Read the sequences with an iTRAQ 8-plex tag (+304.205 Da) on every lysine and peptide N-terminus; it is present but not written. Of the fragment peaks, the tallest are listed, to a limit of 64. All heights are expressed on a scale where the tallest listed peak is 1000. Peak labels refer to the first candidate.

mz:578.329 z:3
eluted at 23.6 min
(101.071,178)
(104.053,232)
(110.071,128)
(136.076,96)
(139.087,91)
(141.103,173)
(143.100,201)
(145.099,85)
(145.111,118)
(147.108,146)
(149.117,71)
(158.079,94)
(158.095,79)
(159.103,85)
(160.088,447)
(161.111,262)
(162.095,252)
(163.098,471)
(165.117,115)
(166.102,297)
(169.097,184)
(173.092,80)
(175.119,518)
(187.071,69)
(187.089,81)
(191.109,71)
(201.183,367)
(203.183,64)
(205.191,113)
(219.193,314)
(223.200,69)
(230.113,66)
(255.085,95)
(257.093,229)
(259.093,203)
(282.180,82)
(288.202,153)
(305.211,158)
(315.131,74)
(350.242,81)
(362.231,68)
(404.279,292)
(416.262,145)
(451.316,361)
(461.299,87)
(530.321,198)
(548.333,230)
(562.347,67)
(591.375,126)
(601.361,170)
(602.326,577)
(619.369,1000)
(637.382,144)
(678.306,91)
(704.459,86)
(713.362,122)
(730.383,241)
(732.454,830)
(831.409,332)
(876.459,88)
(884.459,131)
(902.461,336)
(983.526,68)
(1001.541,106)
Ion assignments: 175.119: y1 +R; 288.202: y2 +L; 416.262: y3 +Q; 602.326: y5 +GE; 730.383: y6 +Q; 902.461: y8 +AT; 1001.541: y9 +V; 404.279: b1 +V; 461.299: b2 +G; 548.333: b3 +S; 619.369: b4 +A; 732.454: b5 +L; 158.095: y1-NH3; 713.362: y6-NH3; 884.459: y8-H2O; 983.526: y9-H2O; 530.321: b3-H2O; 601.361: b4-H2O; 591.375: a4; 704.459: a5; 173.092: int. AT; 187.071: int. GE; 230.113: int. TQ; 315.131: int. QGE; 101.071: imm(Q); 305.211: whole tag
Candidates, best first:
* VGSALVATQGEQLR (0.90)
Formula: C67[13C]7H129N22[15N]O24
Calculated mass: 1731.9786 Da
Cleavages seen: 11 of 13
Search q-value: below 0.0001
Neutral mass: 1731.965 Da

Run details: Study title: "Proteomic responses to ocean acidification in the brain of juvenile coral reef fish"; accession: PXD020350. The sample was obtained from Acanthochromis polyacanthus. Conditions of this sample: material: whole brain; time: juvenile, 5 weeks old; extract: protein, tryptic peptides, SCX fractionated; mixed channels: control and elevated CO2 (short-term, long-term, inter-generational) for sensitive and tolerant parental phenotypes. The proteins underwent trypsin digestion. MS used: Q Exactive HF.